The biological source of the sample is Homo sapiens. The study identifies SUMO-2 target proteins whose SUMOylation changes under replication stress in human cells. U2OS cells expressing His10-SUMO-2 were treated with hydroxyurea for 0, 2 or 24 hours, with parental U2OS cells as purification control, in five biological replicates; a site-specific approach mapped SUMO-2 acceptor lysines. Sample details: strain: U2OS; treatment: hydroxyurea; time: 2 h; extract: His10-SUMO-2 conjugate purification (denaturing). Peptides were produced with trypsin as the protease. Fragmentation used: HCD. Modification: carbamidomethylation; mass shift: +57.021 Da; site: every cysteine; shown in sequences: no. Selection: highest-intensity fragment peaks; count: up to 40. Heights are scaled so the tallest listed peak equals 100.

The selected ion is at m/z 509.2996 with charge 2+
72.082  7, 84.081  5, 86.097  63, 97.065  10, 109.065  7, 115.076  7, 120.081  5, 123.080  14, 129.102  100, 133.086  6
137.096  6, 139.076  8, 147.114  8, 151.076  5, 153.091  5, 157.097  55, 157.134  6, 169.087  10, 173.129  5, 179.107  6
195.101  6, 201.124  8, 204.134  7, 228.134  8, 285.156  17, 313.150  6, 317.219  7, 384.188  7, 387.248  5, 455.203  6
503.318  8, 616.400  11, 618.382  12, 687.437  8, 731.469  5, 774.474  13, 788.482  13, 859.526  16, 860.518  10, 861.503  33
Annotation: 129.102 a1; 86.097 immonium L/I; 157.097 b1; 861.503 y9; 774.474 y8; 616.400 y6; 687.437 y7; 147.114 y1; 201.124 internal LS; 503.318 y5; 317.219 y3; 72.082 immonium V; 204.134 y2; 384.188 b4-H2O; 313.150 b3-H2O; 84.081 immonium K-NH3; 173.129 internal LS-CO
Assignment: (+43.01)-ISSALSVLGK, 99%
Mods: carbamylation on the N-terminus
Molecular formula: C44H80N12O15
Error: -1.9 ppm
Bonds covered: 8 of 9
Protein: Zinc finger homeobox protein 4 (ZFHX4, Q86UP3)
Location: 3173-3182
Organism: Homo sapiens
Residues whose order the peaks leave open: S6-V7